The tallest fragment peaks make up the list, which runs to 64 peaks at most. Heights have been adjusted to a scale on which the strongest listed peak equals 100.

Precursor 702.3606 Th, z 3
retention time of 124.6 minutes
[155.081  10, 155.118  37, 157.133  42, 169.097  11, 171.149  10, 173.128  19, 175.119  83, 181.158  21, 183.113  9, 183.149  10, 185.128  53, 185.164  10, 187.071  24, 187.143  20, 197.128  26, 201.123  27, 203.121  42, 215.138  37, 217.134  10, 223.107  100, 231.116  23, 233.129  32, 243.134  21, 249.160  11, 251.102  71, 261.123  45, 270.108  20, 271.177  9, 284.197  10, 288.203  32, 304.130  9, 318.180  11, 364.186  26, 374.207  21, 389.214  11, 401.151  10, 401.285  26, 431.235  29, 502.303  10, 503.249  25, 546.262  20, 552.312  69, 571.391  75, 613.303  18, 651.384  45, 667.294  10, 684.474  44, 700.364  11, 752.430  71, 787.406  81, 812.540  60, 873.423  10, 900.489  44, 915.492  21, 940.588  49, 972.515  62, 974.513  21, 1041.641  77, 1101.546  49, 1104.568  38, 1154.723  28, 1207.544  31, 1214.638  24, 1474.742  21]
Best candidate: VMGETIPYLEGYTVYTLR [0.99]
Molecular formula: C97H149N21O29S; Matched intensity: 31%; Cleavages seen: 11 of 17; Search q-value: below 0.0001; Protein: Aldehyde dehydrogenase family protein (SPO0097, Q5LWQ0); Position in protein: 126-143; Taxon: Ruegeria pomeroyi; Precursor neutral mass: 2104.060 Da; Order taken from the database: V1-M2, G3-I6, P7-Y8, Y15-T16
Peak annotations:
y1 175.119
a2 203.121
b2 231.116
y2-NH3 271.177
y2 288.203
int. IPY 374.207
int. PYLE 503.249
y4 552.312
b6-H2O 613.303
y5 651.384
y6 752.430
b8-H2O 873.423
y7 915.492
y8 972.515
y9 1101.546
y10 1214.638
y12 1474.742
Further peaks fit a co-eluting peptide: SYLTQQIGLLIR/2 at m/z 702.91, with b2 251.102, b3 364.186, y3 401.285, y5 571.391, y6 684.474, y8 940.588, y9 1041.641, y10 1154.723

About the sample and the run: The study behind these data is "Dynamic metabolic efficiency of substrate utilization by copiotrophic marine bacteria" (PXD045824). Organisms in this study: Alteromonas macleodii and Ruegeria pomeroyi DSS-3. Protease used: trypsin. What were the spectra measured on? Orbitrap Fusion.